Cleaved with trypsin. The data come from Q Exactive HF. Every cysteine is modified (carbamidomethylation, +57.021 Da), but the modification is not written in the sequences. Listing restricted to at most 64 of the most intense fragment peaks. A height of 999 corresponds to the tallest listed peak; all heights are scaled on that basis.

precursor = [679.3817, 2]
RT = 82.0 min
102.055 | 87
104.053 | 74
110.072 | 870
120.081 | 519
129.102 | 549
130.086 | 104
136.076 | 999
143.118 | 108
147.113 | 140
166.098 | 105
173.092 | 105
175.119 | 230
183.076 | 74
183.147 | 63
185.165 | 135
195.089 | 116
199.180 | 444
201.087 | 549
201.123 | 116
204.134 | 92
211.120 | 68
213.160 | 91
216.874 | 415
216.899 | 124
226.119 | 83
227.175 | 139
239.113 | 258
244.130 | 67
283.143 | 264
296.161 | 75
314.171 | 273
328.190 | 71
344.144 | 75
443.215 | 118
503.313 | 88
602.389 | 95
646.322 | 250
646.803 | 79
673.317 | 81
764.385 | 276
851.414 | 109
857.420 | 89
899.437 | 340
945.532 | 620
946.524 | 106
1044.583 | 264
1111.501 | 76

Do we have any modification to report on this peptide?
No reportable modification.

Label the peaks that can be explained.
y1 +K	147.11
y4 +DKI	503.31
y5 +V	602.39
y8 +DDI	945.53
y9 +V	1044.58
b2 +EA	201.09
b3 +L	314.17
y1-H2O	129.10
y1-NH3	130.09
b2-H2O	183.08
b3-H2O	296.16
a1	102.06
a2	173.09
internal LVD	328.19
internal DDI	344.14
internal LVDD	443.22

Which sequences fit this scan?
EALVDDIVDKIK - secure

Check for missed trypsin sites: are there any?
1; cleavage was missed after K10.

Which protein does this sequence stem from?
GTP diphosphokinase (IGS65_007020, A0AAX1K114), residues 215 to 226.

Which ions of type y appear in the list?
y1, y4, y5, y8 and y9.